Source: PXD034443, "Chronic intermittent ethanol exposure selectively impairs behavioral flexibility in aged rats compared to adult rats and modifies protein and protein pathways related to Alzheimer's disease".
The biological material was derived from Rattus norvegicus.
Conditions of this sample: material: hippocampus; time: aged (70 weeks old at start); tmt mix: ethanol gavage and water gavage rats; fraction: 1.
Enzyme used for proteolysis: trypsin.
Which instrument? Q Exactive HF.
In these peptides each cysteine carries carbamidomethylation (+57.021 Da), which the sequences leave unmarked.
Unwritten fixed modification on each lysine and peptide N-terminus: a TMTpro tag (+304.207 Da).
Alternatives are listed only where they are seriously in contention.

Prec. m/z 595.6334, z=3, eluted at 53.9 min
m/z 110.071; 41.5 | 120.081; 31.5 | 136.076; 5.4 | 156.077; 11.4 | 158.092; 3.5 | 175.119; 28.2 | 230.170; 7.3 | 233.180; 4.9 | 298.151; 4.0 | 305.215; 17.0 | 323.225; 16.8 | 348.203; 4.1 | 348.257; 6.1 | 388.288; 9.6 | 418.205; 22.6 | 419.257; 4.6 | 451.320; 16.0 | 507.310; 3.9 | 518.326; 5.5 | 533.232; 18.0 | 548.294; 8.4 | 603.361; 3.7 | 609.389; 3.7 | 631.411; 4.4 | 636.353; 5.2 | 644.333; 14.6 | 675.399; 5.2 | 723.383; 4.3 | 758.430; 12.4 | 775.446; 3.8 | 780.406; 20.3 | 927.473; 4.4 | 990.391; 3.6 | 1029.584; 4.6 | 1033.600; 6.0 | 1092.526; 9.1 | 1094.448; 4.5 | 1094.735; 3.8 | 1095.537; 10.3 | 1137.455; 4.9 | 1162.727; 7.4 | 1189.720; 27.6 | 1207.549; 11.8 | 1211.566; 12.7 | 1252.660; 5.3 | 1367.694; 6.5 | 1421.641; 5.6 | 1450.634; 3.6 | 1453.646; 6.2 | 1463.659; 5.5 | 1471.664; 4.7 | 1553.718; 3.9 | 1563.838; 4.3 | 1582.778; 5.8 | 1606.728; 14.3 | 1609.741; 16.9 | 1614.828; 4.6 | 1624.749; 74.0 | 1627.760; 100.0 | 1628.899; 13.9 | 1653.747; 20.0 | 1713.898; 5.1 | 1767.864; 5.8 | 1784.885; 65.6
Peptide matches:
1) NVLFSHLDDNER, carrying a sodium ion in place of a proton (+21.982 Da) at an undetermined site	90%
Precursor neutral mass: 1783.878 Da
Ions assigned: 110.071 (imm(H)); 120.081 (imm(F)); 158.092 (y1-NH3); 175.119 (y1); 305.215 (tag ion); 418.205 (y3); 419.257 (b1); 518.326 (b2); 533.232 (y4); 631.411 (b3); 990.391 (y8-NH3); 1137.455 (y9-NH3); 1252.660 (b8); 1367.694 (b9); 1784.885 (precursor)